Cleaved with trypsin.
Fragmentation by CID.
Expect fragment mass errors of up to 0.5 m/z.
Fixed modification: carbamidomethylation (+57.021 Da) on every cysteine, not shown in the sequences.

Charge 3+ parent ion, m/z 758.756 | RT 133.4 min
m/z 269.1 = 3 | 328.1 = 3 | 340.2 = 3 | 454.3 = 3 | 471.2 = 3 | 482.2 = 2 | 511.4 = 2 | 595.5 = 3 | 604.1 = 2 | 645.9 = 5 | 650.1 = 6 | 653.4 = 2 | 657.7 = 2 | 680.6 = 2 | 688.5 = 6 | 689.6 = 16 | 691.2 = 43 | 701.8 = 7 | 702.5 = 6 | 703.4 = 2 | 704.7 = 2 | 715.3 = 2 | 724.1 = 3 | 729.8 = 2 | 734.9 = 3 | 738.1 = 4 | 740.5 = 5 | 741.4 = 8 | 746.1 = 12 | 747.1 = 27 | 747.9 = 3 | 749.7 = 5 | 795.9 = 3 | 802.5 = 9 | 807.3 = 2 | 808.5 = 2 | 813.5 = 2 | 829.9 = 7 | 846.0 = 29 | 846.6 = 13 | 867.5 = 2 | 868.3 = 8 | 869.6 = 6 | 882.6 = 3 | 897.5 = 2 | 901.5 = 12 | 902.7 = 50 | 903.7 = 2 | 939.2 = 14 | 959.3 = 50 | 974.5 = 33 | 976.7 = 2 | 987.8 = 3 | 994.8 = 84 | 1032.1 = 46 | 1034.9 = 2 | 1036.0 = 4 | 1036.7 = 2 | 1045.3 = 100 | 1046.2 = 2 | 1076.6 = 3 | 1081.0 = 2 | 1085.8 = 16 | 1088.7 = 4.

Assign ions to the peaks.
- y5, 511.4
- y11^2, 595.5
- y12^2 +T, 645.9
- y13^2 +S, 689.6
- y14^2 +L, 746.1
- y15^2 +L, 802.5
- y16^2 +S, 846.0
- y17^2 +I, 902.7
- y18^2 +L, 959.3
- y19^2 +A, 994.8
- y20^2 +T, 1045.3
- b5, 471.2
- b9, 897.5
- b11 +ST, 1085.8
- b17^2, 882.6
- b18^2 +I, 939.2
- b20^2 +DA, 1032.1
- b3-H2O, 269.1
- b4-H2O, 340.2
- b7-H2O, 653.4

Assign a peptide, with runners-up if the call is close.
NATALISLLSTNVDK[Label:13C(6)15N(2)]DVIDAGK[Label:13C(6)15N(2)]
ID confidence: confident, 99%
Alternatives: none in contention

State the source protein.
Putative 2-hydroxyacid dehydrogenase SAV2305 (SAV2305, Q99RW8), residues 44 to 65.